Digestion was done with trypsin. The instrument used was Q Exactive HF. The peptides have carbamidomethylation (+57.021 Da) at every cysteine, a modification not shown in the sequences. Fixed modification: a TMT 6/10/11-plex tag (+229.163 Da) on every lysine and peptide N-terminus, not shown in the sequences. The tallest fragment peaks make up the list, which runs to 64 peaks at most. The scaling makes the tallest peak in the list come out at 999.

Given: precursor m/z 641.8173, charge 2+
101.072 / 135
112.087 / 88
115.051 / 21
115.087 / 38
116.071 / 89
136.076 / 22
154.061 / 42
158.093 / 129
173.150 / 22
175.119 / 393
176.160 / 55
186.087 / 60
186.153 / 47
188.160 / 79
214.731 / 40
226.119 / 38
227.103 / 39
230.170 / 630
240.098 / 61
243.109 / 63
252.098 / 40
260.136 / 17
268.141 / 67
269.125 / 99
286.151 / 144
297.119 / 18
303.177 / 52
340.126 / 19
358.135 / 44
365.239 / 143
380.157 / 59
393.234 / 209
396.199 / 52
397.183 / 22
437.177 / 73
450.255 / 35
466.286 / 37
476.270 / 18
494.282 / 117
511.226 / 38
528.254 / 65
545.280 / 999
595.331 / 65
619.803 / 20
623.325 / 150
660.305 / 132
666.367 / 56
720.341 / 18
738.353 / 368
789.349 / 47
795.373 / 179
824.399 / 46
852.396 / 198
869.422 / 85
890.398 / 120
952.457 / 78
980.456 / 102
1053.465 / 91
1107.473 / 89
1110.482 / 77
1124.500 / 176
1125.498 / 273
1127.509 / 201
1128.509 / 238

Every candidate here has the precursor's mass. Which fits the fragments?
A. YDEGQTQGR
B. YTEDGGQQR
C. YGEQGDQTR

Chosen: B (YTEDGGQQR).

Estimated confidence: confident, 99%
Annotated peaks:
ion	m/z
immonium Q	101.072
immonium R-NH3	112.087
int GG	115.051
immonium Y	136.076
y1-NH3	158.093
y1	175.119
int GQ	186.087
whole tag	230.170
int GGQ	243.109
y2-NH3	286.151
y2	303.177
int DGGQ	358.135
a1	365.239
b1	393.234
a2	466.286
b2-H2O	476.270
b2	494.282
y5-NH3	528.254
y5	545.280
a3	595.331
b3	623.325
y6	660.305
b4-H2O	720.341
b4	738.353
y7	789.349
b5	795.373
a6	824.399
b6	852.396
y8	890.398
a7	952.457
b7	980.456